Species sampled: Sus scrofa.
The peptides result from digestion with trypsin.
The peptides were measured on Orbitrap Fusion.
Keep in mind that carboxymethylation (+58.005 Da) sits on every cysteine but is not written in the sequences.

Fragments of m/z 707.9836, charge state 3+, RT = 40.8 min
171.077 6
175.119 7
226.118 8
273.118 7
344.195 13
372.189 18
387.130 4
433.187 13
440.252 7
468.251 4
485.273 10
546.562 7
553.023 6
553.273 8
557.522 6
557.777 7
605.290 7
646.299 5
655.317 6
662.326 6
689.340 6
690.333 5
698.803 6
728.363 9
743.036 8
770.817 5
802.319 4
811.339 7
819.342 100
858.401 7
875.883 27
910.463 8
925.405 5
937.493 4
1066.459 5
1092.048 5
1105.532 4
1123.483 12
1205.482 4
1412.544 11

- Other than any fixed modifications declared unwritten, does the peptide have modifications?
  No modifications to list.

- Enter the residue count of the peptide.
  Peptide length = 19 residues.

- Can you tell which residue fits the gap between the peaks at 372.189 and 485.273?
  Observed 113.084, residue mass 113.084, matched to leucine or isoleucine (L/I).

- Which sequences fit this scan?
  GTNVLPQCQGGSCVTKPCR
Assignment confidence: 0.99

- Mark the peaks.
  [(175.119, "y1"), (433.187, "y3"), (662.326, "y5"), (1066.459, "y9"), (1123.483, "y10"), (1412.544, "y12"), (770.817, "y13^2+"), (819.342, "y14^2+"), (875.883, "y15^2+"), (925.405, "y16^2+"), (273.118, "b3"), (372.189, "b4"), (485.273, "b5"), (468.251, "b5-17"), (344.195, "a4"), (226.118, "int. PQ"), (387.130, "int. PQC")]